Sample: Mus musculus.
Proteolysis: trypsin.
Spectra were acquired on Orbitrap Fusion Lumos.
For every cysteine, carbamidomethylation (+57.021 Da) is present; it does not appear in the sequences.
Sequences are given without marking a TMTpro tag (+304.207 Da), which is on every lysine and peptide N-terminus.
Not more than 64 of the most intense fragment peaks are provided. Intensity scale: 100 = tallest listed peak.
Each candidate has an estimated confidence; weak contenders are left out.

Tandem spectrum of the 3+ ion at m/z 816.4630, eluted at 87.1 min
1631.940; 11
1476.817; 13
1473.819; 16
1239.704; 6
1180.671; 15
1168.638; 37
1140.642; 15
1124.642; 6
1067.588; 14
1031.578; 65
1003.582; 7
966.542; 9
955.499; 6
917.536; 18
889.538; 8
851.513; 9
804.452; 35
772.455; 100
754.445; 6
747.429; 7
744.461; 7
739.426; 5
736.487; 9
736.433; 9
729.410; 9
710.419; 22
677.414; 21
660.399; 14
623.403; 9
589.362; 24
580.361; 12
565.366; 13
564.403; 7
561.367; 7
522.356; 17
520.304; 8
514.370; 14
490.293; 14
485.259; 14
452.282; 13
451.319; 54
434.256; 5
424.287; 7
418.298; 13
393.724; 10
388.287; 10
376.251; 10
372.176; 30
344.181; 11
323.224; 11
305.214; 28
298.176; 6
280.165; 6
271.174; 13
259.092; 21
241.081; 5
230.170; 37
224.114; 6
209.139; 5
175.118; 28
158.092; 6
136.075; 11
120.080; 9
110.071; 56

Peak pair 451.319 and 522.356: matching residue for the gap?
Taking the difference yields 71.037, in agreement with alanine (A), residue mass 71.037.

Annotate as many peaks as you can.
- imm. H, 110.071
- cleaved tag, 305.214
- b1, 376.251
- y1, 451.319
- b3, 490.293
- y2, 522.356
- a4, 561.367
- b4, 589.362
- y3, 623.403
- b5, 660.399
- y4, 736.487
- b6, 747.429
- b7, 804.452
- y5, 851.513
- a8, 889.538
- b8, 917.536
- y6, 966.542
- a9, 1003.582
- b9, 1031.578
- y7, 1067.588
- a10, 1140.642
- b10, 1168.638
- y8, 1180.671

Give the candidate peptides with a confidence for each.
AGGVASGLNHVLTN[Deamidated]DLTAK (prob. 0.99)

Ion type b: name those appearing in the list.
b1, b3, b4, b5, b6, b7, b8, b9 and b10.

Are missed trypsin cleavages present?
The peptide contains none.

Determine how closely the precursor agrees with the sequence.
By calculation the m/z is 816.4632, which means an error of -0.2 ppm.